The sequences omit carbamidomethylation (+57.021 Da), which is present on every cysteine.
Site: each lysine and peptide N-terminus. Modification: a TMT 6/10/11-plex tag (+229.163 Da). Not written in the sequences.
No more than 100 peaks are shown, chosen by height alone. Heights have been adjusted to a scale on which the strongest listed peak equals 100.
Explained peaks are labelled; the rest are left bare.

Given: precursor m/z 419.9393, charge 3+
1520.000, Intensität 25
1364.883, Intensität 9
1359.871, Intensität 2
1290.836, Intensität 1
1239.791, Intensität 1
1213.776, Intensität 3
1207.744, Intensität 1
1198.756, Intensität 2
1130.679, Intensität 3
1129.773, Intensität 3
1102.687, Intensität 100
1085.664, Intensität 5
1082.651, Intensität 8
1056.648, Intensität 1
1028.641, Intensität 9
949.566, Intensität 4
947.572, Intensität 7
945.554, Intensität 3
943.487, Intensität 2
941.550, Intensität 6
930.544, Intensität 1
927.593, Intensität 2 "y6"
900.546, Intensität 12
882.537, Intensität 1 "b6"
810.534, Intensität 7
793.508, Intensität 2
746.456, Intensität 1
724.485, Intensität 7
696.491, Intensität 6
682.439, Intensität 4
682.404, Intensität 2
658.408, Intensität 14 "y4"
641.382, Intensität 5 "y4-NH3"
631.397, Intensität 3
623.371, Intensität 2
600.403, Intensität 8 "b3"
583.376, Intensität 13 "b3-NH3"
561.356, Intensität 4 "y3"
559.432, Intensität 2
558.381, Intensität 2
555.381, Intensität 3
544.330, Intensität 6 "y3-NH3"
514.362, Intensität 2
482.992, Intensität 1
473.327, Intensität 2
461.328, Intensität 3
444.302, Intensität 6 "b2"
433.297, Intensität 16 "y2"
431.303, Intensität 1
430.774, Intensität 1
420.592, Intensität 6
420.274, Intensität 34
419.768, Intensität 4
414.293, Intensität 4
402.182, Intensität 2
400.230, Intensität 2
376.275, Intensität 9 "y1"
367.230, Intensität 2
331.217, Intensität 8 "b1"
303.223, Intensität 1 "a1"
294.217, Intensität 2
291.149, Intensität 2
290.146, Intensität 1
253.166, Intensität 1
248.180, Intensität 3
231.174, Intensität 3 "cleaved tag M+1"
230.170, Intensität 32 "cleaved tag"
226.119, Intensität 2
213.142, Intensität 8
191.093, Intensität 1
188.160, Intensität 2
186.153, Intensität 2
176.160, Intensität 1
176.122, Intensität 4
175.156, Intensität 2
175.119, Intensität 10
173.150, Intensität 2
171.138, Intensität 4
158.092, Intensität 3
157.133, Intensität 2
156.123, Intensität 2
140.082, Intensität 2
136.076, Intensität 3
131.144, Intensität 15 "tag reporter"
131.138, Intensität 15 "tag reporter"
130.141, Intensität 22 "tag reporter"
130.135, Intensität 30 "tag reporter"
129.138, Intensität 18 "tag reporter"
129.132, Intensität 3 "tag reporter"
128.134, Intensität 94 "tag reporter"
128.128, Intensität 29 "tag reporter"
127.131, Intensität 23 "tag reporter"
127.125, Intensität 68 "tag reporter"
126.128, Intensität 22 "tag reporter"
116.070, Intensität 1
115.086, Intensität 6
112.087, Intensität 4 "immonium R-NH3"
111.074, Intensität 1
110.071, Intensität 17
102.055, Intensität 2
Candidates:
1. TLRPQGK [secure]
Mods: only the fixed ones
Explained intensity: 54%
Backbone bonds with an ion: 6 of 6
Taxon: Homo sapiens
Precursor neutral mass: 1256.796 Da

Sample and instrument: Species of origin: Homo sapiens. Conditions of this sample: material: esophageal biopsy; multiplexed: Barrett's esophagus, paired adjacent normal and non-Barrett's control biopsies. The protein sample was treated with trypsin for digestion. Run on Q Exactive HF-X. Where isotope peaks gave a fragment's charge, it was converted to its singly charged m/z.